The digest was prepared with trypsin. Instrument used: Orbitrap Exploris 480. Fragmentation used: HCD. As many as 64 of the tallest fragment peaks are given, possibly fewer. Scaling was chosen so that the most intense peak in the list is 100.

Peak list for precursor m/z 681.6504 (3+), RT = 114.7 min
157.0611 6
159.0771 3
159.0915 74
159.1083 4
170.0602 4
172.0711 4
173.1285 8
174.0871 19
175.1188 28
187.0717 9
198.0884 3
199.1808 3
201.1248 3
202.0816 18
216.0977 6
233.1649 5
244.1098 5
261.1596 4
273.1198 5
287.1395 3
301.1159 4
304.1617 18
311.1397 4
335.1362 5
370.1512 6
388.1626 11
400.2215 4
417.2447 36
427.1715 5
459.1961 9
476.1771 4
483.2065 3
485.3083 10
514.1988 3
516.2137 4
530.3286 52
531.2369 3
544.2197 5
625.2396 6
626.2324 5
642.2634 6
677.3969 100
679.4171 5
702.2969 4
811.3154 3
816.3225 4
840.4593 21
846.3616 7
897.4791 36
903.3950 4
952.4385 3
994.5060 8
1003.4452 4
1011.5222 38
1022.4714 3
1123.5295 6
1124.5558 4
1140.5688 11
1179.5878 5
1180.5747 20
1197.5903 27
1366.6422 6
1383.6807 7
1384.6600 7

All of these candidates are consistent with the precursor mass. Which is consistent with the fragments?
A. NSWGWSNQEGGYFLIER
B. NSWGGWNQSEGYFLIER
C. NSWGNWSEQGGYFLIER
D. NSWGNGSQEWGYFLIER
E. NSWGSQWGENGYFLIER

E; NSWGSQWGENGYFLIER. b and y ions with a match: 9 for A, 9 for B, 9 for C, 9 for D and 14 for E.

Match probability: 0.99
Explained peaks:
y5: 677.3969
imm W: 159.0915
y4: 530.3286
y8: 1011.5222
y3: 417.2447
y7: 897.4791
y1: 175.1188
y10: 1197.5903
y6: 840.4593
y10-NH3: 1180.5747
a2: 174.0871
y2: 304.1617
b2: 202.0816
b3: 388.1626
y9: 1140.5688
int GE: 187.0717
int WGSQ: 459.1961
y8-NH3: 994.5060
y11: 1383.6807
b7: 846.3616
y9-NH3: 1123.5295
int SQ: 216.0977
b6-H2O: 642.2634
y11-NH3: 1366.6422
b3-H2O: 370.1512
int FL-CO: 233.1649
int NGY: 335.1362
int WG: 244.1098
b4-H2O: 427.1715
y10-H2O: 1179.5878
int GSQ: 273.1198
y3-NH3: 400.2215
int NG: 172.0711
int FL: 261.1596
int YF: 311.1397
int GEN: 301.1159
int GE-CO: 159.0771
int SQ-H2O: 198.0884
b5-H2O: 514.1988